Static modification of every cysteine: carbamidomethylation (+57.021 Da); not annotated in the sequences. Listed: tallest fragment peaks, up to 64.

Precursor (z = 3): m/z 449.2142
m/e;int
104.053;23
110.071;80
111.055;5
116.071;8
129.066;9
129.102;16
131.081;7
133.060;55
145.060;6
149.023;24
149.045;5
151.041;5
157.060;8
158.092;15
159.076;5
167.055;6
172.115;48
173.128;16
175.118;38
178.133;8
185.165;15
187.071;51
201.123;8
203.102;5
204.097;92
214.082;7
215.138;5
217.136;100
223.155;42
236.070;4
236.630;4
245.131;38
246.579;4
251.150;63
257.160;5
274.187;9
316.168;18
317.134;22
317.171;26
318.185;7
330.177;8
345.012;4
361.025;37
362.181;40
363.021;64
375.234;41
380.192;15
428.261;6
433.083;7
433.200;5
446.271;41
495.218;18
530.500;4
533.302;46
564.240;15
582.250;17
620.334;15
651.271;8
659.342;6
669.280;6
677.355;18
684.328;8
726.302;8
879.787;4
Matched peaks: y(1) = 175.118, y(2) = 274.187, y(3) = 375.234, y(4) = 446.271, y(5) = 533.302, y(6) = 620.334, y(7) = 677.355, b(2) = 251.150, b(3) = 380.192, b(4) = 495.218, b(5) = 582.250, b(6) = 669.280, b(7) = 726.302, y(1)-NH3 = 158.092, y(2)-NH3 = 257.160, y(4)-H2O = 428.261, y(7)-H2O = 659.342, y(7)-H2O^2 = 330.177, b(3)-H2O = 362.181, b(5)-H2O = 564.240, b(6)-H2O = 651.271, a(2) = 223.155, internal-SA-CO = 131.081, internal-SG = 145.060, internal-SA = 159.076, internal-TV-CO = 173.128, internal-TV = 201.123, imm H = 110.071
Proposed peptides:
* HLEDSSGSSATVR | 99%
Share of listed intensity explained: 44%; Bond coverage: 11 of 12; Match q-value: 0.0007; Observed mass: 1344.621 Da; Order not fixed by the main ion series: H1-L2

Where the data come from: The biological source of the sample is Brugia malayi. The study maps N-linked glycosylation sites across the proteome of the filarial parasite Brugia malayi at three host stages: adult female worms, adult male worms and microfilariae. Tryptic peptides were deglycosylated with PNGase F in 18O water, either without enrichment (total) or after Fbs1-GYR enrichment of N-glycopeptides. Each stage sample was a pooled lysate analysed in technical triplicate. Experimental condition: material: whole worms; time: adult female; treatment: PNGase F deglycosylation in 18O water; extract: total tryptic peptides (no enrichment). Protease for the digest: trypsin. Acquisition details: instrument Q Exactive, fragmentation HCD.